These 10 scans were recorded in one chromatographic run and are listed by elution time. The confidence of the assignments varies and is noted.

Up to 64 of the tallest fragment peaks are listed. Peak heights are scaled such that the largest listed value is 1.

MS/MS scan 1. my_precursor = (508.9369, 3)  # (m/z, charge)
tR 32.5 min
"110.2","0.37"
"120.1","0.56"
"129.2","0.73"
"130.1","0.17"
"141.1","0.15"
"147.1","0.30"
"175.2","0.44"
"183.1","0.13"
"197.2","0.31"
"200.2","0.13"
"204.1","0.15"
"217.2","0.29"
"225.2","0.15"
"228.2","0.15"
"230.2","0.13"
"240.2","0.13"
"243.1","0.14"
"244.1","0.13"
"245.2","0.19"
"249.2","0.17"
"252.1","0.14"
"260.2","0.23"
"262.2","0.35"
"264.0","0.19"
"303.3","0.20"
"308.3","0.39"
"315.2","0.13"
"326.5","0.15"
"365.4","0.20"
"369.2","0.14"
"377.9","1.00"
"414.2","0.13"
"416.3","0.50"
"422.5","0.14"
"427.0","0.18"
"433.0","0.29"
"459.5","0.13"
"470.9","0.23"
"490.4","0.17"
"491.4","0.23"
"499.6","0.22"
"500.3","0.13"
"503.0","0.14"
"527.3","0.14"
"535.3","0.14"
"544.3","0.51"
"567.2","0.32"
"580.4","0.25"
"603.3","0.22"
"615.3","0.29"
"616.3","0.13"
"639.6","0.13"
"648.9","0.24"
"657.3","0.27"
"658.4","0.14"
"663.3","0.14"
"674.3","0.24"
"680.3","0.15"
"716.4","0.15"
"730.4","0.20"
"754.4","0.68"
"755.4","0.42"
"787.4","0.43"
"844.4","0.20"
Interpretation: INHSDINDAQIKR isolated at M+1 99%
Fragment annotation:
175.2,y1
303.3,y2
416.3,y3
544.3,y4
615.3,y5
308.3,y5^2
730.4,y6
844.4,y7
580.4,y10^2
648.9,y11^2
228.2,b2
183.1,b3^2
567.2,b5
680.3,b6
527.3,y4-NH3
200.2,a2
110.2,immonium H
616.3,y5 M+1

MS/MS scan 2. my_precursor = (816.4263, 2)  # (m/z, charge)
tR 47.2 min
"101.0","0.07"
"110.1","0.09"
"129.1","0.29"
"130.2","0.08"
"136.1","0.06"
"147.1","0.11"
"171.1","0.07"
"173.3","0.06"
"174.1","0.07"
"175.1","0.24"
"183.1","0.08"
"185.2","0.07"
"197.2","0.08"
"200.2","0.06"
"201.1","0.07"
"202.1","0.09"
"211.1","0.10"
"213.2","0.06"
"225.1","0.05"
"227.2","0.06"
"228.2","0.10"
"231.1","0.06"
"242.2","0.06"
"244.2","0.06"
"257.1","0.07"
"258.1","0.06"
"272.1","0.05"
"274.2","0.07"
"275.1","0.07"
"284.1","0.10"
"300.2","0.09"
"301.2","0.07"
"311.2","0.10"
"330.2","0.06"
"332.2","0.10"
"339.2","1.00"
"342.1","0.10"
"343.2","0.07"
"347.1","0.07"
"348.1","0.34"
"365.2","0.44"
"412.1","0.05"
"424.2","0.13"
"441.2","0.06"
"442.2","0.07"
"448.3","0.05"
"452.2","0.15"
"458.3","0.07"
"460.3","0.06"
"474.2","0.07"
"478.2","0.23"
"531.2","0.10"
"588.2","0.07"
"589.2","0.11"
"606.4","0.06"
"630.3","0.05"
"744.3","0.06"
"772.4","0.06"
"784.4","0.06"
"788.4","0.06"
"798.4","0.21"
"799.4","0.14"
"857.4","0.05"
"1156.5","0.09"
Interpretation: KTM[+15.9949]VGQ[+0.9840]LLNVGPSDR 80%
Fragment annotation:
175.1,y1
474.2,y4
531.2,y5
630.3,y6
744.3,y7
857.4,y8
1156.5,y11
272.1,y2-H2O
213.2,b2-NH3
458.3,b4-H2O
101.0,a1
202.1,a2
448.3,a4

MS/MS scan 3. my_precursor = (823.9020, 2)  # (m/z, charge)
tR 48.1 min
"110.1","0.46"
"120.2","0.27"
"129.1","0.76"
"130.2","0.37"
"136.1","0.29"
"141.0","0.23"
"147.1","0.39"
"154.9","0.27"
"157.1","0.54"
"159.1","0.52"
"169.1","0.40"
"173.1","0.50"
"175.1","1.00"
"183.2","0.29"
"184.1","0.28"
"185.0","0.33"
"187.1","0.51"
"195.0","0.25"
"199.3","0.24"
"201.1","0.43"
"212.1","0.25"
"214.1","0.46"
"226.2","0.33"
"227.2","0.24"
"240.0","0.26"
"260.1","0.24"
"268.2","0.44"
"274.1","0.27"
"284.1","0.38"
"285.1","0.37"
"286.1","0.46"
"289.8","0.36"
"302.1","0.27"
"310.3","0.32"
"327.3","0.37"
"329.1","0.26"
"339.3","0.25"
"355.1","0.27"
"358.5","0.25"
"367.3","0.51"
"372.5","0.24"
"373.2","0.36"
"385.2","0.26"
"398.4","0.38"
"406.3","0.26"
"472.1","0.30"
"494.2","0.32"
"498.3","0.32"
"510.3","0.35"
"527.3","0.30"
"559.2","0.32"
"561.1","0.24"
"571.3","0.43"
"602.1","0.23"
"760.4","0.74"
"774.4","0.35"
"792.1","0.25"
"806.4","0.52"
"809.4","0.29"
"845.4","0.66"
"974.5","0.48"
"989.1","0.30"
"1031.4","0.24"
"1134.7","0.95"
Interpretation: ADWDK[+57.0215]EAYTHVVR 70%
Fragment annotation:
175.1,y1
274.1,y2
510.3,y4
774.4,y6
845.4,y7
974.5,y8
187.1,b2
157.1,y1-H2O
169.1,b2-H2O
355.1,b3-H2O or y3-H2O
373.2,y3 or b3
110.1,immonium H
136.1,immonium Y

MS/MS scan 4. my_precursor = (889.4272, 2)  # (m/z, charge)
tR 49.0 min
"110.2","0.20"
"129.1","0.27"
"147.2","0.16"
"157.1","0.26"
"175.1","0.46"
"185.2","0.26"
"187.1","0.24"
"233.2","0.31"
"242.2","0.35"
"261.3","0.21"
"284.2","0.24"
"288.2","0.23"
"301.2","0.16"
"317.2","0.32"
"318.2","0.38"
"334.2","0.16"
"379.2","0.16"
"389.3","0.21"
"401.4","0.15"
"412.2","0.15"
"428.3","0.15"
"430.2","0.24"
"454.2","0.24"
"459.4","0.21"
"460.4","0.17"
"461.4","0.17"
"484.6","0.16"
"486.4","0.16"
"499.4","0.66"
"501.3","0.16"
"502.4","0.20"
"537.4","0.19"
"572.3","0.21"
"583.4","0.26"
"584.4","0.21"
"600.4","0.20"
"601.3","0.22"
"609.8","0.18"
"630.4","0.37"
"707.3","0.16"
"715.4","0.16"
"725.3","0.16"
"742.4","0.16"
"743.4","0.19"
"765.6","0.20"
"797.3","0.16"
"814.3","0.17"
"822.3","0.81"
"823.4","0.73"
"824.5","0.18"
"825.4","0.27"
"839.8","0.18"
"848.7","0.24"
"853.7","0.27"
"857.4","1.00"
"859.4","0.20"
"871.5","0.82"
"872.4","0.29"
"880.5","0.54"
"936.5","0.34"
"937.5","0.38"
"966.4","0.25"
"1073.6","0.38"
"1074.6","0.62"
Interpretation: ALGEM[+15.9949]SVHNPAASSFSR isolated at M+1 98%
Fragment annotation:
175.1,y1
583.4,y5
725.3,y7
822.3,y8
936.5,y9
1073.6,y10
537.4,y10^2
630.4,y12^2
853.7,y16^2
185.2,b2
242.2,b3
937.5,b9-H2O
157.1,a2 or y1-H2O
110.2,immonium H

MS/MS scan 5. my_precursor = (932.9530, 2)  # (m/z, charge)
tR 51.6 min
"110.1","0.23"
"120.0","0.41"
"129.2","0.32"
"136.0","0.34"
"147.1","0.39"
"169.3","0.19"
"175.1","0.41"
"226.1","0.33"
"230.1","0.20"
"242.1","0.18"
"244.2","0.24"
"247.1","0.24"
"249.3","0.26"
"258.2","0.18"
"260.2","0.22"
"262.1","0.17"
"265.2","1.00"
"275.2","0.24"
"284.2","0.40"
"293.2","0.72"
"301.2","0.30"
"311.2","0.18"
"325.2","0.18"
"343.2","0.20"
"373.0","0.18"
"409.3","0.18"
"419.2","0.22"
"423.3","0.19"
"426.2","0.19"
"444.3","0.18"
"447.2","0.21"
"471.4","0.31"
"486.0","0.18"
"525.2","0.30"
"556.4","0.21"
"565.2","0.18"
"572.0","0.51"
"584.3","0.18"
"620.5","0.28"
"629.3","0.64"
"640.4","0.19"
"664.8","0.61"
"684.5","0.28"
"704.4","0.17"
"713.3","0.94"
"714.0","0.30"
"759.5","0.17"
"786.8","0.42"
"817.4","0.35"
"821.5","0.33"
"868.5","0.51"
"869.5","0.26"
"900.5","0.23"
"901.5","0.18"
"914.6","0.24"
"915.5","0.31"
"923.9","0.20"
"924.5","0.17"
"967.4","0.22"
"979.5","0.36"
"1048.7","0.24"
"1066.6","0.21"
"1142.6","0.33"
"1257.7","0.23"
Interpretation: EYFPAN[+0.9840]YSAHGRPNIK 95%
Fragment annotation:
147.1,y1
260.2,y2
471.4,y4
684.5,y6
821.5,y7
979.5,y9
1142.6,y10
572.0,y10^2
1257.7,y11
629.3,y11^2
664.8,y12^2
713.3,y13^2
786.8,y14^2
868.5,y15^2
293.2,b2
129.2,y1-H2O
242.1,y2-H2O
275.2,b2-H2O
265.2,a2
923.9,parent-H2O^2
110.1,immonium H
120.0,immonium F
136.0,immonium Y

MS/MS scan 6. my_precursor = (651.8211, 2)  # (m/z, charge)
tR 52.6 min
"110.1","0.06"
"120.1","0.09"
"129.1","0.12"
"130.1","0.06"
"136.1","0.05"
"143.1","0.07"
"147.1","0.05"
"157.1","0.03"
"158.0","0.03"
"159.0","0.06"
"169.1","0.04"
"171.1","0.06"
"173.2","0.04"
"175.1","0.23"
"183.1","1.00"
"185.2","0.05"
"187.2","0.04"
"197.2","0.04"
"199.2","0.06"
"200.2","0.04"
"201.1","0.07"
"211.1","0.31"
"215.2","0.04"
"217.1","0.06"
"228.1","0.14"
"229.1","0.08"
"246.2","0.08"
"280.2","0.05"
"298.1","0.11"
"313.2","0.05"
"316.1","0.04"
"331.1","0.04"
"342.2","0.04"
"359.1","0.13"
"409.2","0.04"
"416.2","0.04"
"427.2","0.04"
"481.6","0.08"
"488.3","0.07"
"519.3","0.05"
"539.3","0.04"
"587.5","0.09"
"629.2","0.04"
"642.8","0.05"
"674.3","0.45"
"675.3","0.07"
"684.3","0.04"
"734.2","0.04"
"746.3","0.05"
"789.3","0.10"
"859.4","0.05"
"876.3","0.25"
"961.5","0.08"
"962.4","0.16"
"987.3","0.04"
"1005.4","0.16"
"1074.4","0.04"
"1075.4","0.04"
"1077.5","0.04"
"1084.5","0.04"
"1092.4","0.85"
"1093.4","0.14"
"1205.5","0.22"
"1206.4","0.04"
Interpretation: PLSESDWEIAR 99%
Fragment annotation:
175.1,y1
246.2,y2
359.1,y3
488.3,y4
674.3,y5
789.3,y6
876.3,y7
1005.4,y8
1092.4,y9
1205.5,y10
211.1,b2
298.1,b3
427.2,b4
629.2,b6
157.1,y1-H2O
158.0,y1-NH3
228.1,y2-H2O
342.2,y3-NH3
859.4,y7-NH3
987.3,y8-H2O
1074.4,y9-H2O
280.2,b3-H2O
409.2,b4-H2O
183.1,a2
642.8,parent-H2O^2
159.0,immonium W
675.3,y5 M+1
1093.4,y9 M+1
1206.4,y10 M+1

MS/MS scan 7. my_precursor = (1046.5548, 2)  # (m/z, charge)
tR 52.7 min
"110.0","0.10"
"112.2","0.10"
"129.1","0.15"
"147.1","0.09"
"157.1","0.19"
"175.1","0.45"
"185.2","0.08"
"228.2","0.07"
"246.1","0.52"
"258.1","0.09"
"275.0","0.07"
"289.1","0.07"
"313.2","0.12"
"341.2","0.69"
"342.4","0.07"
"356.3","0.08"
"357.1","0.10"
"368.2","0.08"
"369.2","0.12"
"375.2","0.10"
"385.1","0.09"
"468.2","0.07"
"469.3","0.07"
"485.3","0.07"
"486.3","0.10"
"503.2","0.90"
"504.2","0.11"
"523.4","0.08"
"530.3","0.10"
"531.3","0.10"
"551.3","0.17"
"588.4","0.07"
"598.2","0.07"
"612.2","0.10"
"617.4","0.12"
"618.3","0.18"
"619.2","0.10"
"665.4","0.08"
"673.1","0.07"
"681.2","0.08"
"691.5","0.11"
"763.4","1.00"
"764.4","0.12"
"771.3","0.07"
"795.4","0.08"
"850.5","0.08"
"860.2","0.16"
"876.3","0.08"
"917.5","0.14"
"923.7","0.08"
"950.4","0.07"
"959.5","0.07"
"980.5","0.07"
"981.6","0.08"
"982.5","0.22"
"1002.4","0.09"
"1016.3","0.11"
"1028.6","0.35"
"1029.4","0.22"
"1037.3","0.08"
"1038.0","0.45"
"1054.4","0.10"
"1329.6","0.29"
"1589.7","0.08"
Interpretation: ALRPLPDKFHGLQ[+0.9840]DQEAR 95%
Fragment annotation:
175.1,y1
246.1,y2
375.2,y3
503.2,y4
618.3,y5
917.5,y8
1054.4,y9
1329.6,y11
665.4,y11^2
771.3,y13^2
876.3,y15^2
185.2,b2
341.2,b3
551.3,b5
763.4,b7
588.4,b10^2
1589.7,b14
795.4,b14^2
959.5,b17^2
228.2,y2-H2O
357.1,y3-H2O
485.3,y4-H2O
950.4,b17-H2O^2
313.2,a3
157.1,a2 or y1-H2O
110.0,immonium H
504.2,y4 M+1
764.4,b7 M+1

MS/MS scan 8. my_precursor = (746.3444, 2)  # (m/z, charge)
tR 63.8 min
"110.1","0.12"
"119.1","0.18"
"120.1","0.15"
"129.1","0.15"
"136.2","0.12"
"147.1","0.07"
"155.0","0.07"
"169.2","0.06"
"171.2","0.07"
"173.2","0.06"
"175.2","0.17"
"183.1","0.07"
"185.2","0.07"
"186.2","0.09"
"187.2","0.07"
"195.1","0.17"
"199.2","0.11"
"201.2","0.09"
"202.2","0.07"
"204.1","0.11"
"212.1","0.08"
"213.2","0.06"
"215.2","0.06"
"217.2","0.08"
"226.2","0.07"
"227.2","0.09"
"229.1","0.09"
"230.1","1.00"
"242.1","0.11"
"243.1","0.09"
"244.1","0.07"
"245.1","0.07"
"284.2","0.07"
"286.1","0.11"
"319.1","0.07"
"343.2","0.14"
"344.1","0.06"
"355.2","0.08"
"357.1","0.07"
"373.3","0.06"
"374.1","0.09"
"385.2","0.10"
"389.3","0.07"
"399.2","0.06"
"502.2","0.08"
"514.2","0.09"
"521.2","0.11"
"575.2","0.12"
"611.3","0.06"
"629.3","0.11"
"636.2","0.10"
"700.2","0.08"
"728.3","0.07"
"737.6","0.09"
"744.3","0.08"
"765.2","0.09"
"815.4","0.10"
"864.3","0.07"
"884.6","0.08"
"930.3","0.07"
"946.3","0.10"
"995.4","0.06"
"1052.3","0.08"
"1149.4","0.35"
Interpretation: TQLPGMVEDAMN[+0.9840]GK 99%
Fragment annotation:
147.1,y1
204.1,y2
319.1,y3
521.2,y5
636.2,y6
765.2,y7
864.3,y8
995.4,y9
1052.3,y10
1149.4,y11
575.2,y11^2
230.1,b2
343.2,b3
129.1,y1-H2O
186.2,y2-H2O
374.1,y7-H2O^2
212.1,b2-H2O
611.3,b6-NH3
737.6,parent-H2O^2

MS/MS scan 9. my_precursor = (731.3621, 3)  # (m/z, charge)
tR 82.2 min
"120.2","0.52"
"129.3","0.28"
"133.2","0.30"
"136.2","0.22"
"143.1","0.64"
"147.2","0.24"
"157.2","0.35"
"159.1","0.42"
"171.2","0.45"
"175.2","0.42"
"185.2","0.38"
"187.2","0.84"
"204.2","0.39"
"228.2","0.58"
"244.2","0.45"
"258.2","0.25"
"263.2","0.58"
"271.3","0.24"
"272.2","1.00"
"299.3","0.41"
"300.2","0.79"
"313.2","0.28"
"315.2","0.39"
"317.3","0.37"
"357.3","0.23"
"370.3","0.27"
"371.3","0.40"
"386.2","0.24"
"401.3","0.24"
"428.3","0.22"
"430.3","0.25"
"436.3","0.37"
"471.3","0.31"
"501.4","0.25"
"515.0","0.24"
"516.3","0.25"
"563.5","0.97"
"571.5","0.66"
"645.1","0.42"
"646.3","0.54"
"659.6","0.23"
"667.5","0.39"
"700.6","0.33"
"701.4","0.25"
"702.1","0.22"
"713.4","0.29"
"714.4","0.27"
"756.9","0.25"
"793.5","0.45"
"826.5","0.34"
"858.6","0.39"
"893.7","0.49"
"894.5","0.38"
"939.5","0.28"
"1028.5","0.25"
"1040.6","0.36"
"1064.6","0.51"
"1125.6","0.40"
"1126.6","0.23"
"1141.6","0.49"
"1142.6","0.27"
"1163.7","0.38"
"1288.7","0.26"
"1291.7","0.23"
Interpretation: unknown

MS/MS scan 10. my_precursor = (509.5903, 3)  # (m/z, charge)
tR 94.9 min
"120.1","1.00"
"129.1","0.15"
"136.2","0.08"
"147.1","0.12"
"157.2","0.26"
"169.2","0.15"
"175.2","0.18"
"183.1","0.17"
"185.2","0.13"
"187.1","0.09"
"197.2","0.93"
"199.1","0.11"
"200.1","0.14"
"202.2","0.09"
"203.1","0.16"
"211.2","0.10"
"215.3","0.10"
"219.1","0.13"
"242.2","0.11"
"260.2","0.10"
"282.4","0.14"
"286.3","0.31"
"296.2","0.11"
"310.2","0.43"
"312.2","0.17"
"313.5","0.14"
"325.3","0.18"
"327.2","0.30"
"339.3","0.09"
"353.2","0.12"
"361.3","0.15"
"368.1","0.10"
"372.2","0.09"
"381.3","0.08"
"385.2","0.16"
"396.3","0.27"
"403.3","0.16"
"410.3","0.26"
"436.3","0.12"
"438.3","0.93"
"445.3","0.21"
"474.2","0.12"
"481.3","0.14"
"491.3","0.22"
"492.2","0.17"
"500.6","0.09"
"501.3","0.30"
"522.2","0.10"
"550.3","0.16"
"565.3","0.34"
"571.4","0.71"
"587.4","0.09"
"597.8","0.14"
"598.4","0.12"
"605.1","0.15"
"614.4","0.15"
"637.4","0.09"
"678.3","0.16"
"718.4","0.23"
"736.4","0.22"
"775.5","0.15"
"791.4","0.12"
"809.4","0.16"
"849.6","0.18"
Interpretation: SDPSW[+31.9898]FGFPITLK 85%
Fragment annotation:
147.1,y1
260.2,y2
361.3,y3
474.2,y4
571.4,y5
286.3,y5^2
718.4,y6
775.5,y7
614.4,y10^2
203.1,b2
605.1,b5
809.4,b7
129.1,y1-H2O
120.1,immonium F

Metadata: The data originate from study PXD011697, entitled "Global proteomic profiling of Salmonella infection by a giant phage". This sample is of Salmonella phage SPN3US origin. Conditions of this sample: material: cells; medium: M9CA medium with glucose. Proteins were cut into peptides with trypsin. Spectra from Orbitrap Fusion Lumos. Fragment masses are of low resolution, good to about 0.5 m/z.